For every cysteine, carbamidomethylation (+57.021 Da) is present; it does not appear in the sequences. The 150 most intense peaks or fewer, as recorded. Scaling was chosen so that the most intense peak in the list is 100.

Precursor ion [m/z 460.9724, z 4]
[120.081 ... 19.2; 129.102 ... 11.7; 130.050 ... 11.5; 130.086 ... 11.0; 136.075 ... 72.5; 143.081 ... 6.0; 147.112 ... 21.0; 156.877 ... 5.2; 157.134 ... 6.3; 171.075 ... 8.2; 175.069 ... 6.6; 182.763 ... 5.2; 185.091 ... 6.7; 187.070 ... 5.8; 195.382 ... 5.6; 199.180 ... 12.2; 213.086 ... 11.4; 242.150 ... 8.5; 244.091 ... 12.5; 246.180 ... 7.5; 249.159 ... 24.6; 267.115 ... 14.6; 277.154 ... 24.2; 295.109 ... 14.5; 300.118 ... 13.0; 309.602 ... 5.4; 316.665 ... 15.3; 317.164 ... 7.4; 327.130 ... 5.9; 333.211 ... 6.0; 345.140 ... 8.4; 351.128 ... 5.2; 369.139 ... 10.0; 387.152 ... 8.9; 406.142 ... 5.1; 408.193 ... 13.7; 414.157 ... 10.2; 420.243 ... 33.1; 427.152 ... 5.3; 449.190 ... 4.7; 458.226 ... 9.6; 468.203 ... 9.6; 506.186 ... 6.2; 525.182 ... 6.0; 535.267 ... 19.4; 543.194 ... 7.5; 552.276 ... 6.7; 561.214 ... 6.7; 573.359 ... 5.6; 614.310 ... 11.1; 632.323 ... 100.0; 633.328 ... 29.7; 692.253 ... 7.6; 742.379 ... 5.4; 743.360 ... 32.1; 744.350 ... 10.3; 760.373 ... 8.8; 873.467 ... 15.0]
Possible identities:
- GGETSEMYLIQPDSSVK [secure]
Modified residues: none
Formula: C78H125N19O30S
Monoisotopic mass: 1839.8560 Da
Error: +2.4 ppm
Matched intensity: 78%
Backbone bonds with an ion: 12 of 16
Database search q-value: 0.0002
Source protein: Fibrinogen beta chain (FGB, P02675)
Position in protein: 248-264
Taxon: Homo sapiens
Precursor neutral mass: 1839.860 Da
Fragment matches:
| m/z | ion |
|---|---|
| 129.102 | y1-H2O |
| 130.086 | y1-NH3 |
| 136.075 | immonium Y |
| 147.112 | y1 |
| 175.069 | int. SS |
| 185.091 | int. PD-CO |
| 187.070 | int. GE |
| 213.086 | int. PD |
| 242.150 | int. IQ |
| 244.091 | b3 |
| 246.180 | y2 |
| 249.159 | int. YL-CO |
| 267.115 | int. MY-CO |
| 277.154 | int. YL |
| 295.109 | int. MY |
| 300.118 | int. PDS |
| 316.665 | y6 2+ |
| 317.164 | y6 2+ isotope |
| 327.130 | b4-H2O |
| 333.211 | y3 |
| 345.140 | b4 |
| 387.152 | int. PDSS |
| 408.193 | int. MYL |
| 414.157 | b5-H2O |
| 420.243 | y4 |
| 535.267 | y5 |
| 561.214 | b6 |
| 614.310 | y6-H2O |
| 632.323 | y6 |
| 633.328 | y6 isotope |
| 692.253 | b7 |
| 742.379 | y7-H2O |
| 743.360 | y7-NH3 |
| 760.373 | y7 |
| 873.467 | y8 |

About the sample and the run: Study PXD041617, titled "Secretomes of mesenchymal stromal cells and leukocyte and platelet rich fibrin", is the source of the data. Sample species: Homo sapiens. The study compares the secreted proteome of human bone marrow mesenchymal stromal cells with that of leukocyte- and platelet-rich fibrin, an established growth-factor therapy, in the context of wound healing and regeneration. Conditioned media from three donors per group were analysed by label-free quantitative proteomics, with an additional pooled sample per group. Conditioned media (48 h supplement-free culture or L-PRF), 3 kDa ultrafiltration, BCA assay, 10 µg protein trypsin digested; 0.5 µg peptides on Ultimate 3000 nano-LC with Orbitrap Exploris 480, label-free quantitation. Proteolytic enzyme: trypsin. Fragment ions were generated by HCD.